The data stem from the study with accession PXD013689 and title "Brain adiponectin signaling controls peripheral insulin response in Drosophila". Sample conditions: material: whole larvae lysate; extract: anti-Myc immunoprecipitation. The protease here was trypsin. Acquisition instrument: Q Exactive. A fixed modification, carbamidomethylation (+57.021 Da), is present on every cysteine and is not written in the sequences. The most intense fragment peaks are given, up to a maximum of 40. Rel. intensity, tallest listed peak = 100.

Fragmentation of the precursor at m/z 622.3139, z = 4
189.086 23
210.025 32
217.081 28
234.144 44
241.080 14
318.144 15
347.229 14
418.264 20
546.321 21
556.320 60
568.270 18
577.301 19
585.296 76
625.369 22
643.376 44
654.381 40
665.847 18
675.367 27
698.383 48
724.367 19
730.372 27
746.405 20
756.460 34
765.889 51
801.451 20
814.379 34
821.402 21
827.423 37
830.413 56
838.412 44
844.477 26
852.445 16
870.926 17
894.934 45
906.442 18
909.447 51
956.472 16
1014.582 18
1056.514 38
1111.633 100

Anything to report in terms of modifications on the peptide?
Nope.

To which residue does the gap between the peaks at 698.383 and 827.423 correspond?
A difference of 129.040 is observed; it matches glutamate (E), residue mass 129.043.

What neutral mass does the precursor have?
From (m/z − 1.00728) × 4 we get 2485.226 Da.

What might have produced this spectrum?
KAQQELEEAEERADLAEQAISK (confident)

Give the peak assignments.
{"234.14": "y2", "347.23": "y3", "418.26": "y4", "546.32": "y5", "568.27": "b5-17", "585.30": "b5", "665.85": "y12^2", "675.37": "y6", "698.38": "b6", "730.37": "y13^2", "746.41": "y7", "765.89": "y14^2", "814.38": "b14^2", "821.40": "y15-18^2", "827.42": "b7", "830.41": "y15^2", "870.93": "b15^2", "894.93": "y16^2", "906.44": "b16^2", "956.47": "b8"}

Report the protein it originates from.
Myosin heavy chain, muscle (Mhc, P05661), residues 1897 to 1918; the same sequence is also encoded elsewhere (other genes: 1).

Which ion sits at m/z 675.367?
The peak at m/z 675.367 is y6: the last 6 residues (EQAISK), charge 1+.